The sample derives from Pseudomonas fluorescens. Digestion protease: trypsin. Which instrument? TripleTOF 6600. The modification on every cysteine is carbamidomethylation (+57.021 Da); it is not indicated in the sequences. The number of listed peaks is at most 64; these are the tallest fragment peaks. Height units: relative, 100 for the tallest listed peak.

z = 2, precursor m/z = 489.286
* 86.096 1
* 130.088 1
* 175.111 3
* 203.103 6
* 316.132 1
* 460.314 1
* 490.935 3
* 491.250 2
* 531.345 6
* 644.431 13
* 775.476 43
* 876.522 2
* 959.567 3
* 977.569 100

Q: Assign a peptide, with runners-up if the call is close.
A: TTMLALLSK
Match probability: 0.99

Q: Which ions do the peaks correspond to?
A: L/I immonium (86.096), y1-NH3 (130.088), a2 (175.111), b2 (203.103), b3-H2O (316.132), y4 (460.314), y5 (531.345), y6 (644.431), y7 (775.476), y8 (876.522), prec (977.569)

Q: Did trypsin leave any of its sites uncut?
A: Missed sites: 0.

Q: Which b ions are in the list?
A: b2.

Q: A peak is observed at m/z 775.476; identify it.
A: m/z 775.476 = y7; the last 7 residues (MLALLSK), charge 1+.

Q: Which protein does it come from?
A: Outer membrane protein OmpA (SAMN04488487_3617, A0ABY1TE92), residues 311 to 319; it is shared, with other genes numbering 7.